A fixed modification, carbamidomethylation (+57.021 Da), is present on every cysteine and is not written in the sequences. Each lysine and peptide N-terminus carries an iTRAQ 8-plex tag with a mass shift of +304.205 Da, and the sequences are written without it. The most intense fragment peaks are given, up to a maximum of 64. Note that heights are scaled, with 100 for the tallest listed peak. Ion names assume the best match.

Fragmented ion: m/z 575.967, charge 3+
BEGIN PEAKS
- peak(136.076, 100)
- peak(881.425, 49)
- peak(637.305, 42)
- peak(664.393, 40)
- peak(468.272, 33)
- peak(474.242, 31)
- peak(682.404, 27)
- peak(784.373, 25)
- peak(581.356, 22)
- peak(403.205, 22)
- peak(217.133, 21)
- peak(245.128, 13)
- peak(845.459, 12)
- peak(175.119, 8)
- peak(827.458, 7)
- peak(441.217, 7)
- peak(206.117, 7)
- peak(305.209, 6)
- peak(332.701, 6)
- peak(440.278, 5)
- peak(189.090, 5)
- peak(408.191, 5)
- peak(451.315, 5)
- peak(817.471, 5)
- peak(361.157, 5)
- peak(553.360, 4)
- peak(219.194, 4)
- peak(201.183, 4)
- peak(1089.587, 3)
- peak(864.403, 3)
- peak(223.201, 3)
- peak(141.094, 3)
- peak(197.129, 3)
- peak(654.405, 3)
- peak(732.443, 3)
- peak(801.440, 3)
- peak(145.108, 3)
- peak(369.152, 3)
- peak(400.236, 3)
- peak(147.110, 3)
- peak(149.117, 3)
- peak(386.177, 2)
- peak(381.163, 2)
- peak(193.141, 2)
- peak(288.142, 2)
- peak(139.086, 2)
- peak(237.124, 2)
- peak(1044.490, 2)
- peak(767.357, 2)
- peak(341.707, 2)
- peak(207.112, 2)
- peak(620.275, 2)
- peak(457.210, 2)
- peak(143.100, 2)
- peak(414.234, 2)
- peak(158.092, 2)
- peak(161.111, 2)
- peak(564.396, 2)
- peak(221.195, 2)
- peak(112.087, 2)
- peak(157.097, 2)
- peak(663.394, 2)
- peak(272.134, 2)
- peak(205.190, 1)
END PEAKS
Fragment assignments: y1 (175.119); y4 (403.205); y5 (474.242); y6 (637.305); y7 (784.373); y8 (881.425); y8^2 (441.217); y9 (1044.490); b1 (468.272); b2 (581.356); b3 (682.404); b6 (1089.587); y1-17 (158.092); y2-17 (272.134); y4-17 (386.177); y5-17 (457.210); y6-17 (620.275); y8-17 (864.403); b3-18 (664.393); b4-18 (827.458); a1 (440.278); a2 (553.360); int. PF-28 (217.133); int. PF (245.128); int. YPF (408.191); immonium R-17 (112.087); immonium Y (136.076)
Matches:
* YLTYPFYAGGNR 99%
PTMs: only the fixed ones | Monoisotopic mass: 1724.8829 Da | Intensity explained: 80% | From protein: Cytochrome f (petA, A0T0C9) | Protein's organism: Phaeodactylum tricornutum | Precursor neutral mass: 1724.879 Da | Order taken from the database: G9-N11

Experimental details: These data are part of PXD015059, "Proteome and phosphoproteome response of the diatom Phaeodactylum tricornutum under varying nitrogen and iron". Sample organism: Phaeodactylum tricornutum. Enzymatic digestion was performed using trypsin. The peptides were measured on LTQ Orbitrap Velos.